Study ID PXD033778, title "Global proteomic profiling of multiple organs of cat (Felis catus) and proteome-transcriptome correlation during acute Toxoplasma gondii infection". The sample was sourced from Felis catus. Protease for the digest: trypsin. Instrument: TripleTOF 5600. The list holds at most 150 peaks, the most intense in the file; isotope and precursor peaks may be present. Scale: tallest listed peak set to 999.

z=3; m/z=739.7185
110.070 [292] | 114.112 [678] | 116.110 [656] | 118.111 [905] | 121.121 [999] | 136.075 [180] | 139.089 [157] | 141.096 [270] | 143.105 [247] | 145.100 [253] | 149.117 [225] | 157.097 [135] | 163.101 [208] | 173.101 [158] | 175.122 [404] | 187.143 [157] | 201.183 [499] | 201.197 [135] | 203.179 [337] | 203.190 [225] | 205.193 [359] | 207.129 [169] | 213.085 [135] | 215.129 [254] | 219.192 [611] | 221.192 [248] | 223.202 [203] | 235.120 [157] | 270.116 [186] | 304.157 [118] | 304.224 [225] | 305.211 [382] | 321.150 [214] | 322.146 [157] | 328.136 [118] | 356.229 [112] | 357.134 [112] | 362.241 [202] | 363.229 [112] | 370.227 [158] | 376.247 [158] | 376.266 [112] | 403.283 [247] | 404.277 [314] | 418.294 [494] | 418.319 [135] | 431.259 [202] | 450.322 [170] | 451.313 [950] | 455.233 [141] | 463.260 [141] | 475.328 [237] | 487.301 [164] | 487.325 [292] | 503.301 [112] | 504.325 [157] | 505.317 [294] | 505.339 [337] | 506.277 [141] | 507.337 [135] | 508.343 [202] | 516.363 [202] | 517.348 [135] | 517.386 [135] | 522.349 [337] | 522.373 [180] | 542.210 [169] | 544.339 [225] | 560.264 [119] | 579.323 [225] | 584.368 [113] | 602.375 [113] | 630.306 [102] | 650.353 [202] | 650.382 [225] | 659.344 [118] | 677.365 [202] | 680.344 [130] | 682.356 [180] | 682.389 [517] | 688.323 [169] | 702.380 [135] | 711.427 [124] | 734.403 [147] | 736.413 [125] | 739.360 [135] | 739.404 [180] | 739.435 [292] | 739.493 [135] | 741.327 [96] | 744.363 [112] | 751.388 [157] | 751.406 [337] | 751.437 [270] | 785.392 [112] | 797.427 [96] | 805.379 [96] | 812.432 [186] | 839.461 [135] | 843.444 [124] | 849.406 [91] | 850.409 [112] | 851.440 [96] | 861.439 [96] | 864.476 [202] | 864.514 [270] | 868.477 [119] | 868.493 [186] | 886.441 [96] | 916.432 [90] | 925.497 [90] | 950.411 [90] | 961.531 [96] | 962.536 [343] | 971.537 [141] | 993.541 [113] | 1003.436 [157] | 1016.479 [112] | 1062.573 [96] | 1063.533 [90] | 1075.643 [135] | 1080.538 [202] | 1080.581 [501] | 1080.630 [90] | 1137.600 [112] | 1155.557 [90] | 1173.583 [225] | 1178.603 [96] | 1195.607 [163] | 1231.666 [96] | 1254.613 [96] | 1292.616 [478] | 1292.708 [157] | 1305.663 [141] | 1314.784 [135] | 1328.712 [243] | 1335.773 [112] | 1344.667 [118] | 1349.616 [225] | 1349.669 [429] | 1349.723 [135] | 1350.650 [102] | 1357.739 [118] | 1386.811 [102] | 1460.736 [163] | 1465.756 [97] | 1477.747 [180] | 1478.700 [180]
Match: (+304.21)-LSPHEGPDSELTAGALYR
Match confidence: confident
Calculated mass: 2216.1380 Da | Matched intensity: 29% | From protein: Dynactin subunit 1 (DCTN1, A0ABI7YC85) | Position in protein: 1134-1151 | Organism: Felis catus | Observed mass: 2216.134 Da | Residues whose order the peaks leave open: E10-L11, G14-Y17
Peak assignments:
175.122 y_1
579.323 y_5
650.353 y_6
751.406 y_7
993.541 y_9
1080.581 y_10
1195.607 y_11
1349.669 y_13
1478.700 y_14
418.294 b_1
505.339 b_2
602.375 b_3
370.227 b_4^2
868.477 b_5
925.497 b_6
463.260 b_6^2
1137.600 b_8
321.150 y_2-17
1062.573 y_10-18
1063.533 y_10-17
487.325 b_2-18
584.368 b_3-18
110.070 H immonium
136.075 Y immonium
305.211 cleaved tag
114.112 tag reporter
116.110 tag reporter
118.111 tag reporter
121.121 tag reporter